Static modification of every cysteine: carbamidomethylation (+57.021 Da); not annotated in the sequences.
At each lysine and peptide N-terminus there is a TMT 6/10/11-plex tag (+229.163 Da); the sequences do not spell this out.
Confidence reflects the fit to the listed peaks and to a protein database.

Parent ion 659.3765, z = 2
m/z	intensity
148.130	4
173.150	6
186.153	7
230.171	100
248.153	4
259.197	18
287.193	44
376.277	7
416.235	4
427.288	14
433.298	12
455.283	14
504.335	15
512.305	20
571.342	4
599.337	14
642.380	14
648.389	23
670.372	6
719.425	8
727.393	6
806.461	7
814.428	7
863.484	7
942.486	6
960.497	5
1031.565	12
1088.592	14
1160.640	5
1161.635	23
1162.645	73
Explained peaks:
230.171 cleaved tag
259.197 a(1)
287.193 b(1)
376.277 y(1)
427.288 a(3)
433.298 y(2)
455.283 b(3)
504.335 y(3)
512.305 b(4)
571.342 a(5)
599.337 b(5)
642.380 a(6)
648.389 y(5)
670.372 b(6)
719.425 y(6)
727.393 b(7)
806.461 y(7)
814.428 b(8)
863.484 y(8)
942.486 b(10)
1031.565 y(10)
Best match: GPAGSAGSAGK 0.99
PTMs: only the fixed ones | Formula: C50[13C]8H98N14[15N]2O18 | Share of listed intensity explained: 71% | Bond coverage: 9 of 10 | From protein: Chihuahua (col1a1a, Q6U1J5) | Position in protein: 1126-1136 | Neutral mass: 1316.738 Da | Order taken from the database: P2-A3

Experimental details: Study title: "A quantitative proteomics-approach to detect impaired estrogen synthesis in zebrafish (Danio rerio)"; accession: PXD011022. The sample is from Danio rerio. Conditions of this sample: material: testis; time: 21 days exposure. Enzymatic digestion was performed using trypsin. Mass spectrometer: Q Exactive.